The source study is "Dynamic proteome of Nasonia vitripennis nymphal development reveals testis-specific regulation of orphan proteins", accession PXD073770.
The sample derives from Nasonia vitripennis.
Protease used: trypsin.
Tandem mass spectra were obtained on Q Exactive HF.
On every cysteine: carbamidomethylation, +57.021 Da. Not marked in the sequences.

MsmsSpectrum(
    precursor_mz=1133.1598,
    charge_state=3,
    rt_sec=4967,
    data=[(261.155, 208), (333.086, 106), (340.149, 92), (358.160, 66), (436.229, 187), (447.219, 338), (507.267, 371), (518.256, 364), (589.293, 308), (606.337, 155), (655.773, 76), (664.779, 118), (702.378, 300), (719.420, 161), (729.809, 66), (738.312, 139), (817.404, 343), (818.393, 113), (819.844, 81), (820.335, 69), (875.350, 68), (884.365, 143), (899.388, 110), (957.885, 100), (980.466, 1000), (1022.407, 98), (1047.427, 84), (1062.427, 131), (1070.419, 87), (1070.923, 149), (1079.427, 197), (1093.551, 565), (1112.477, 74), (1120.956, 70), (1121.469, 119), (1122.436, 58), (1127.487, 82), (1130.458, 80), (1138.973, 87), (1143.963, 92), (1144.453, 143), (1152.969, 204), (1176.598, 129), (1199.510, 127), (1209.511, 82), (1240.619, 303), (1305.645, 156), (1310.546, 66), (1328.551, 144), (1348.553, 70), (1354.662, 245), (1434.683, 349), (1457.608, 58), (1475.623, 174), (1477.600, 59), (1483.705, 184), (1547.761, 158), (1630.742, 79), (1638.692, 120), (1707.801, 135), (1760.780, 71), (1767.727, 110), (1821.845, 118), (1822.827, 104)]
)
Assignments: y2 +NK = 261.155, y4 +GE = 447.219, y5 +A = 518.256, y6 +A = 589.293, y7 +L = 702.378, y8 +D = 817.404, y9 +Y = 980.466, y10 +I = 1093.551, y11 +F = 1240.619, y12 +N = 1354.662, y13 +E = 1483.705, y14 +M(ox) = 1630.742, b3 +EID = 358.160, b7 = 899.388, b9 +YH = 1199.510, b10 +E = 1328.551, b10^2 = 664.779, b11 +F = 1475.623, b11^2 = 738.312, b12 +Y = 1638.692, b12^2 = 819.844, b13 +E = 1767.727, b13^2 = 884.365, b14^2 +M(ox) = 957.885, b15^2 +E = 1022.407, b16^2 +N = 1079.427, b17^2 +F = 1152.969, b18^2 +I = 1209.511, b20^2 +YD = 1348.553, b3-H2O = 340.149, b10-H2O = 1310.546, b10-H2O^2 = 655.773, b11-H2O = 1457.608, b16-H2O^2 = 1070.419, b16-NH3^2 = 1070.923, b17-H2O^2 = 1143.963, b17-NH3^2 = 1144.453, precursor-NH3^3 = 1127.487
Candidate peptides:
* EIDFQEHYHEFYEM(ox)ENFIYDLAAGENK (confidence 0.99)
Error: +0.5 ppm | Matched intensity: 69% | Backbone bonds with an ion: 18 of 26 | From protein: Uncharacterized protein (100118565, A0A7M6UW47) | Residues: 529-555 | Organism: Nasonia vitripennis | Measured neutral mass: 3396.458 Da